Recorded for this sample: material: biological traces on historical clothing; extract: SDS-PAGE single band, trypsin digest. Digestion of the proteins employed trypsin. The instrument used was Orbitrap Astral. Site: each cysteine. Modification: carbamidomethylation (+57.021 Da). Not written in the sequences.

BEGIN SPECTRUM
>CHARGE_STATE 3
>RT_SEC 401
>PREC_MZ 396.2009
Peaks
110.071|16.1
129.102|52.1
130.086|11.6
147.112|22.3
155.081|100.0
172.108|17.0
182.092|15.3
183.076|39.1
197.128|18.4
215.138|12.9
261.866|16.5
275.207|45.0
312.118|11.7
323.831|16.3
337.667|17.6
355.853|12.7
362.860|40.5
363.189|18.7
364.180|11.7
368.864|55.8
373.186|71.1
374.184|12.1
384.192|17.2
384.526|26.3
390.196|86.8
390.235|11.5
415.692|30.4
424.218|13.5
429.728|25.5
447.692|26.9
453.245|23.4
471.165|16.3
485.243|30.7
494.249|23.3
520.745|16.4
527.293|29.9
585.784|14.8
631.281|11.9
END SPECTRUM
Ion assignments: precursor-H2O 3+ (390.196); y6 2+ (373.186); y1-H2O (129.102); y2 (275.207); b2-NH3 (183.076); y8-H2O 2+ (485.243); y4 (527.293); b8-H2O 2+ (447.692); y7 2+ (429.728); y8 2+ (494.249); y1 (147.112); y5 2+ (337.667); a2 (172.108); b9 2+ (520.745); int. AM(+15.99)HD (471.165); imm. H (110.071); b2-H2O (182.092); b4-H2O (424.218); b3-NH3 (312.118); y6-H2O 2+ (364.180); y1-NH3 (130.086); y3 (390.235)
Candidates:
1) QAEIAM(+15.99)HDKK (very strong)
Modifications: oxidation on M6
Formula: C49H83N15O17S
Precursor mass error: -0.3 ppm
Share of listed intensity explained: 59%
Backbone bonds with an ion: 8 of 9
Observed mass: 1185.581 Da
Order not fixed by the main ion series: Q1-A2